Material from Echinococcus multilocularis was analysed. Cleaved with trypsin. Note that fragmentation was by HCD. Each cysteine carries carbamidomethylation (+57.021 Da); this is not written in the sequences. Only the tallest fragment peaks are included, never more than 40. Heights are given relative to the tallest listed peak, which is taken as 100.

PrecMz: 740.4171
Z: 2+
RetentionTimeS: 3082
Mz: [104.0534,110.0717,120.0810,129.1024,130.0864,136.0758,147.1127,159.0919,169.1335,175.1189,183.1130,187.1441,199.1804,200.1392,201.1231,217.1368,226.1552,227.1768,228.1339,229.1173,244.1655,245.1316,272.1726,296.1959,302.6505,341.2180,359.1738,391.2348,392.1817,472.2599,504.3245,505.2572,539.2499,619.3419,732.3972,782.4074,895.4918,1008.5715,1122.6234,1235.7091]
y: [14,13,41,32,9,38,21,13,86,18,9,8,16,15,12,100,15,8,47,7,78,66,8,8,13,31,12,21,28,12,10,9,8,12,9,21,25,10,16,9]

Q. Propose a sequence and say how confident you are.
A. {"LMINILYDLFPK": "confident, 99%"}

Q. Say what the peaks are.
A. y1 (147.1127) | y2 (244.1655) | y3 (391.2348) | y4 (504.3245) | y5 (619.3419) | y6 (782.4074) | y7 (895.4918) | y8 (1008.5715) | y9 (1122.6234) | y10 (1235.7091) | b2 (245.1316) | b4 (472.2599) | y1-H2O (129.1024) | y1-NH3 (130.0864) | y2-H2O (226.1552) | a2 (217.1368) | internal-IL-CO (199.1804) | internal-IN-CO (200.1392) | internal-DL-CO (201.1231) | internal-IL (227.1768) | internal-IN (228.1339) | internal-DL (229.1173) | internal-INI (341.2180) | internal-MIN (359.1738) | internal-LYD (392.1817) | internal-YDLF (539.2499) | Imm-M (104.0534) | Imm-F (120.0810) | Imm-Y (136.0758)

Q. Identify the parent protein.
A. Nucleolar protein nol1:nop2 (EmuJ_000218300, A0A087W144), residues 196 to 207.

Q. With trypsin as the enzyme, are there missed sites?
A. No.

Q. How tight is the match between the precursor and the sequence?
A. The m/z should be 740.4176 in theory, so the error is -0.7 ppm.